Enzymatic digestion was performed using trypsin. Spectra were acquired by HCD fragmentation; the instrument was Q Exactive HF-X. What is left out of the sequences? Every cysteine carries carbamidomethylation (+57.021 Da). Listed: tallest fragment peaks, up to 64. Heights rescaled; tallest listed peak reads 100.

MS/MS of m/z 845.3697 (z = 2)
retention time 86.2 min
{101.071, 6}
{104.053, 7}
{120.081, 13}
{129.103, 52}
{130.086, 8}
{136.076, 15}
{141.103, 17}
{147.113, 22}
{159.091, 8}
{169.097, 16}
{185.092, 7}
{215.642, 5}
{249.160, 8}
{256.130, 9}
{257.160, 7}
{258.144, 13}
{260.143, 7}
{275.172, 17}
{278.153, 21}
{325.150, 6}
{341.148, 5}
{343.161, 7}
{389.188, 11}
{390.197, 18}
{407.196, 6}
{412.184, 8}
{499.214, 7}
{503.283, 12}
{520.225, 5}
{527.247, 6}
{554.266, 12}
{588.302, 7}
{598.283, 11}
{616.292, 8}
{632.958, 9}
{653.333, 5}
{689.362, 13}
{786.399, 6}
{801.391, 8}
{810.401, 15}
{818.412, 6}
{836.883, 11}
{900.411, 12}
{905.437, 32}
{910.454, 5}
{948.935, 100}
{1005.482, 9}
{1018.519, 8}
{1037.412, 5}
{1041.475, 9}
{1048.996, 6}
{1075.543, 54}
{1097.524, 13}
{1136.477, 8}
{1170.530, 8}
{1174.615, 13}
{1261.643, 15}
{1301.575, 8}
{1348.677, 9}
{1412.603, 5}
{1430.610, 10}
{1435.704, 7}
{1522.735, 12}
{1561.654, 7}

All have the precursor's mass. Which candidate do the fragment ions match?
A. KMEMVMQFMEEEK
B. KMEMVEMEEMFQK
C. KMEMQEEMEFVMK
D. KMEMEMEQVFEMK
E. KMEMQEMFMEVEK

Option D: KMEMEMEQVFEMK. Matching b and y ions: 8 for A, 9 for B, 12 for C, 16 for D and 8 for E.

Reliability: very strong
Fragment ions: 147.113 y1 | 278.153 y2 | 407.196 y3 | 554.266 y4 | 653.333 y5 | 1041.475 y8 | 1170.530 y9 | 1301.575 y10 | 1430.610 y11 | 1561.654 y12 | 260.143 b2 | 389.188 b3 | 520.225 b4 | 1037.412 b8 | 1136.477 b9 | 1412.603 b11 | 129.103 y1-H2O | 130.086 y1-NH3 | 101.071 immonium Q | 104.053 immonium M | 120.081 immonium F